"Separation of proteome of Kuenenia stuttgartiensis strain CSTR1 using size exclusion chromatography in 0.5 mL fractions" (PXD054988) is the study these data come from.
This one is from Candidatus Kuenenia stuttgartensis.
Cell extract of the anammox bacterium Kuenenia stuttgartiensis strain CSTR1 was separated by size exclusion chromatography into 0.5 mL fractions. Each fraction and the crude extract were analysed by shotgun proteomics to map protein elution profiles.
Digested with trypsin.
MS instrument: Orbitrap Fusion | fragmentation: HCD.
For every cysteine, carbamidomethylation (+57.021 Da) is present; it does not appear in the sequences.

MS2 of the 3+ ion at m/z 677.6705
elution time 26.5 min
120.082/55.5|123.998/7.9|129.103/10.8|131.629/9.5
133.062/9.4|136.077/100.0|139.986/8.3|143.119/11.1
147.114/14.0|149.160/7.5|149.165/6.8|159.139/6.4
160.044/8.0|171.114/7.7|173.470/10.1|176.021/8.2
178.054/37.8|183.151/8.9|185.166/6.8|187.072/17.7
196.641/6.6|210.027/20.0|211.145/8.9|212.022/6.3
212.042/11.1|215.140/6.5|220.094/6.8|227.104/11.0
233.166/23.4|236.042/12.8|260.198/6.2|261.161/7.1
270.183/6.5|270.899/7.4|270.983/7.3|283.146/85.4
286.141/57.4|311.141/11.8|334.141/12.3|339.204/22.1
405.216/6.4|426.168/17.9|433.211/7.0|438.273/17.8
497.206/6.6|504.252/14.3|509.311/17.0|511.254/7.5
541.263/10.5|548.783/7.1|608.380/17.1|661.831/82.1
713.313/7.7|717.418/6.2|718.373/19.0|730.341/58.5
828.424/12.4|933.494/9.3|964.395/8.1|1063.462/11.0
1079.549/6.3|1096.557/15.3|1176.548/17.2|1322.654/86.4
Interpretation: YFDAVIPEYSEKDDVLK [99%]
Monoisotopic mass: 2029.9884 Da | Matched intensity: 58% | Bonds covered: 10 of 16 | Source protein: Methionine--tRNA ligase (metG, Q1PYG9) | Position in protein: 366-382
Annotated peaks: Imm-F at 120.082, y1-H2O at 129.103, Imm-Y at 136.077, AV-CO internal at 143.119, y1 at 147.114, AV internal at 171.114, IP-CO internal at 183.151, DA internal at 187.072, IP internal at 211.145, PE internal at 227.104, y2 at 260.198, a2 at 283.146, DAV internal at 286.141, b2 at 311.141, FDA internal at 334.141, b3 at 426.168, FDAV internal at 433.211, b4 at 497.206, y9++ at 548.783, y11++ at 661.831, y6 at 717.418, y12++ at 718.373, y8 at 933.494, y9 at 1096.557, y11 at 1322.654